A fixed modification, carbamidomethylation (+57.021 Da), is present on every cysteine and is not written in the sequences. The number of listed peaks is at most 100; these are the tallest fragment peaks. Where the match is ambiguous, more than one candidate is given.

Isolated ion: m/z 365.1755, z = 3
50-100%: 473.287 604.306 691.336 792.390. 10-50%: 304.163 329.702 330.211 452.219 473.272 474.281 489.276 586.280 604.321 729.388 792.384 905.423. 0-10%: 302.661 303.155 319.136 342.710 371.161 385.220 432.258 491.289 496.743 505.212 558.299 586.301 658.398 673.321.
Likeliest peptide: TAETSN[Deamidated]GKER
Match confidence: secure, 99%
Modified residues: deamidation on N6; Elemental formula: C42H72N14O20; Monoisotopic mass: 1092.5047 Da; Precursor mass error: -0.1 ppm; Share of listed intensity explained: 52%; Backbone bonds with an ion: 7 of 9; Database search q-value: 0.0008; Order not shown by the fragments: A2-E3, E9-R10
Fragment assignments: 302.661 y5²⁺, 304.163 y2, 432.258 y3, 452.219 y8-H2O²⁺, 489.276 y4, 496.743 y9²⁺, 586.301 y5-H2O, 604.306 y5, 673.321 y6-H2O, 691.336 y6, 792.384 y7

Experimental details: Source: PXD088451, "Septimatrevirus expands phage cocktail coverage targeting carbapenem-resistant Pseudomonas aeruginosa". The sample was digested using trypsin. Measured on timsTOF HT.